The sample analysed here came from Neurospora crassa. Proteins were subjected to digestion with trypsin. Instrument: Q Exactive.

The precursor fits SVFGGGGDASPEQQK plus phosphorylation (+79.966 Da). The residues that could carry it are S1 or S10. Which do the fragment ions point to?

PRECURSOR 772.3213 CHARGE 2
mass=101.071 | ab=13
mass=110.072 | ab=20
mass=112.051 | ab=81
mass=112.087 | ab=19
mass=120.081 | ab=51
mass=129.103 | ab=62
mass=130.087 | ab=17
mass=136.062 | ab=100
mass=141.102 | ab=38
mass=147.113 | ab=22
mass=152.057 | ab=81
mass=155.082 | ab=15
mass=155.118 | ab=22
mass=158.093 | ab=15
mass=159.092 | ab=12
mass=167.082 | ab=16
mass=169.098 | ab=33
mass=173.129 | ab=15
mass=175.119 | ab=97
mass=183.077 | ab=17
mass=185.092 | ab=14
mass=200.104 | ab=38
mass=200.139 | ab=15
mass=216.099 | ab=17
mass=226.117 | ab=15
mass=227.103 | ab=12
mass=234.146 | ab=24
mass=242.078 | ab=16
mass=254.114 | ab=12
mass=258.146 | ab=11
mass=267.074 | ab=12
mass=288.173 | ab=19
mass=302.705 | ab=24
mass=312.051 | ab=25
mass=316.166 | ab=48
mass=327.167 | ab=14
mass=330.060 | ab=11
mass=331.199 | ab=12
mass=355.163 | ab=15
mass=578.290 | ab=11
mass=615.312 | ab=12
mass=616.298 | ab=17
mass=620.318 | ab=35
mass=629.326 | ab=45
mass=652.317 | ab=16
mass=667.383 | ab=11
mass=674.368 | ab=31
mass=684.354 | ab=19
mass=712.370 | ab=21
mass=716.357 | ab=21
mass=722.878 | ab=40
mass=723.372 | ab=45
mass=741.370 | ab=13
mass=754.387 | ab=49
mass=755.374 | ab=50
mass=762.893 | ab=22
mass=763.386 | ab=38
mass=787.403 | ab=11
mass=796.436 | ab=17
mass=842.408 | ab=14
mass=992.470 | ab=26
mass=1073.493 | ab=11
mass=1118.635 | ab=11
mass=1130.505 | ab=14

b2 at 267.074, y6 at 716.357 and y12 at 1130.505 will fit S1 but will not fit S10. site: S1 | peptide: S[+79.9663]VFGGGGDASPEQQK.

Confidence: very strong, 99%
Peak assignments: 147.113 is y1 +K; 629.326 is y5; 716.357 is y6 +S; 787.403 is y7 +A; 1073.493 is y11; 1130.505 is y12 +G; 267.074 is b2 +S[+79.9663]V; 129.103 is y1-18; 130.087 is y1-17; 258.146 is y2-17; 169.098 is b2-98; 316.166 is b3-98; 101.071 is imm Q; 120.081 is imm F